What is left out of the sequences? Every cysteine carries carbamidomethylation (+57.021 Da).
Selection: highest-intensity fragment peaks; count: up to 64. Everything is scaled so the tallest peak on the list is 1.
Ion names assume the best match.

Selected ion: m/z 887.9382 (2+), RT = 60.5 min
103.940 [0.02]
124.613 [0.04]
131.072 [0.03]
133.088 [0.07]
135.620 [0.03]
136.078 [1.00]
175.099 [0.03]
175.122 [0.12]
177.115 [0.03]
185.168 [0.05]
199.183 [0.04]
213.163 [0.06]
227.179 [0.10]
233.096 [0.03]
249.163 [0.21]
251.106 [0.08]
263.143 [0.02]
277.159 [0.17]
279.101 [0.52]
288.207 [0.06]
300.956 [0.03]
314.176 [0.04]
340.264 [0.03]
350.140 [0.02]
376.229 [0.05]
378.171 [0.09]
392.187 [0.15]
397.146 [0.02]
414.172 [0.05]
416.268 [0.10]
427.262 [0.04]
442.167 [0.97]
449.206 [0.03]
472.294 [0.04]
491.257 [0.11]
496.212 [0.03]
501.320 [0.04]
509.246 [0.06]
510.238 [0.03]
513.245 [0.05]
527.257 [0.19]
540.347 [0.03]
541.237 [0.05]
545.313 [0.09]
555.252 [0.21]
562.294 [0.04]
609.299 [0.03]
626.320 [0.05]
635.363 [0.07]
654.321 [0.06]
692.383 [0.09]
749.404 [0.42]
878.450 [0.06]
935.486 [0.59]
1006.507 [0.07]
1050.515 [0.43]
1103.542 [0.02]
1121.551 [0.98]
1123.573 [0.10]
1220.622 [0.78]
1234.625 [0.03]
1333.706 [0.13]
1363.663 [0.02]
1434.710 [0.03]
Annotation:
175.122: y1 +R
288.207: y2 +L
416.268: y3 +Q
545.313: y4 +E
692.383: y5 +F
749.404: y6 +G
935.486: y7 +W
1050.515: y8 +D
1121.551: y9 +A
1220.622: y10 +V
1333.706: y11 +I
279.101: b2 +YD
442.167: b3 +Y
555.252: b4 +I
654.321: b5 +V
1103.542: y9-H2O
251.106: a2
414.172: a3
527.257: a4
185.168: int IV-CO
213.163: int IV
249.163: int YI-CO
277.159: int YI
376.229: int YIV
392.187: int DYI
491.257: int DYIV
136.078: Y immonium
Possible peptides: {"YDYIVADWGFEQLR": "99%"}
Modified residues: none
Calculated monoisotopic mass: 1773.8362 Da
Mass error: +14.4 ppm
Explained intensity: 83%
Backbone bonds with an ion: 12 of 13
Observed mass: 1773.862 Da
Likely also present: ILIAELDGAGADYPLSR (2+, m/z 887.48): b2 227.179, b3 340.264, y4 472.294, b5 540.347, y5 635.363, y8 878.450, y10 1006.507, y12 1234.625, y13 1363.663, y14 1434.710

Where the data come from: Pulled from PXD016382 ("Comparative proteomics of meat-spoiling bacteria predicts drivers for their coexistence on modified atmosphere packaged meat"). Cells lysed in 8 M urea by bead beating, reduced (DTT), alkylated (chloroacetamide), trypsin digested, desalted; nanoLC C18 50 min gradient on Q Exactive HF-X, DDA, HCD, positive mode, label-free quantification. Sample details: material: bacterial cells; medium: meat simulation medium; time: exponential growth phase. Protease: trypsin. Acquisition details: instrument Q Exactive HF-X, fragmentation HCD.